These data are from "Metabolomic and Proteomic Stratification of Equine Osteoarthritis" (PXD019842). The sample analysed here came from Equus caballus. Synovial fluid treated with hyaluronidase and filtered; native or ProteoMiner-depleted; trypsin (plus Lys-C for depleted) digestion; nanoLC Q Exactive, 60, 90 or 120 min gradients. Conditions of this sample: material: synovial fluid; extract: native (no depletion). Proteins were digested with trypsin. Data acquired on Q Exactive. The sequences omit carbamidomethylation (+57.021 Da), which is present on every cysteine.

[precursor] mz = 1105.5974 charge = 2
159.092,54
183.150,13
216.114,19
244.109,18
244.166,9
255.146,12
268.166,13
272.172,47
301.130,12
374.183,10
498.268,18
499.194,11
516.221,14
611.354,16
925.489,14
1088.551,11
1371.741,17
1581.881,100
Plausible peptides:
1. SAGWNIPIGLLYWQLPEPR (confidence 90%)
Elemental formula: C106H156N26O26
Intensity explained: 92%
Cleavages seen: 8 of 18
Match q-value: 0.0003
Residues whose order the peaks leave open: S1-N5, P7-I8, G9-L11, W13-Q14, P16-E17, P18-R19
Fragment matches: 159.092 = imm W, 216.114 = internal GW-CO, 244.109 = internal GW, 255.146 = y2-NH3, 268.166 = internal PIG, 272.172 = y2, 301.130 = internal WN, 498.268 = y4, 499.194 = b5-NH3, 516.221 = b5, 611.354 = y5, 925.489 = y7, 1088.551 = y8, 1371.741 = y11, 1581.881 = y13